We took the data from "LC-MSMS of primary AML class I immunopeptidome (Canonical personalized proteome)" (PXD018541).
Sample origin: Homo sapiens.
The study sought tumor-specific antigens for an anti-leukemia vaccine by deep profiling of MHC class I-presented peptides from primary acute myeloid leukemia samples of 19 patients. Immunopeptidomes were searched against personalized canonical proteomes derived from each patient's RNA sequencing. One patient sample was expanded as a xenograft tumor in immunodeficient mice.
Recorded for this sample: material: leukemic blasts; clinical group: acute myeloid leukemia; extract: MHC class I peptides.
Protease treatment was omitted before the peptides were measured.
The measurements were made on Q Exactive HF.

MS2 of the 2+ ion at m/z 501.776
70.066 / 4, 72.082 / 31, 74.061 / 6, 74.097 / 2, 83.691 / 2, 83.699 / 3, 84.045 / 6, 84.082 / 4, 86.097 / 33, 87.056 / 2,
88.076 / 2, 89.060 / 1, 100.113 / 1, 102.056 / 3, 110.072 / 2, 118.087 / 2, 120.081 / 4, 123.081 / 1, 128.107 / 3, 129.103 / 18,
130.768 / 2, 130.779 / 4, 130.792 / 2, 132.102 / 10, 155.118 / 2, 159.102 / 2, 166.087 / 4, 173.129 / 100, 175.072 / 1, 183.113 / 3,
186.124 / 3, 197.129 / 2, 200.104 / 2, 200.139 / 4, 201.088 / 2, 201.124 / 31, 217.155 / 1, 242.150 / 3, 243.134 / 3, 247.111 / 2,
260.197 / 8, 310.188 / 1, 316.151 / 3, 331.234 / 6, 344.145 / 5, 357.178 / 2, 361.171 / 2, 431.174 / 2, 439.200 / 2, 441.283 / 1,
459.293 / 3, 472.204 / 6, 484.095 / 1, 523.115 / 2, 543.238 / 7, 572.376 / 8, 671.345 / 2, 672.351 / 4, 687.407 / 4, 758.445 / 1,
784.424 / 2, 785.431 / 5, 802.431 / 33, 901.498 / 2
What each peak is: 72.082 is immonium V, 74.061 is a1, 84.045 is immonium Q-NH3, 84.082 is immonium K-NH3, 86.097 is immonium L/I, 132.102 is y1, 173.129 is a2, 183.113 is b2-H2O, 200.104 is int QA, 200.139 is int AK, 201.124 is b2, 242.150 is int LQ, 260.197 is y2, 316.151 is b3, 331.234 is y3, 344.145 is int DDL, 357.178 is int DLQ, 431.174 is b4, 441.283 is y4-H2O, 459.293 is y4, 472.204 is int DDLQ, 572.376 is y5, 687.407 is y6, 784.424 is y7-H2O, 802.431 is y7, 901.498 is y8
Ranking: {"TVDDLQAKL": "confident"}
Intensity explained: 75% | Bonds covered: 8 of 8 | Species: Homo sapiens | Measured neutral mass: 1001.537 Da | Stretches of unproven order: none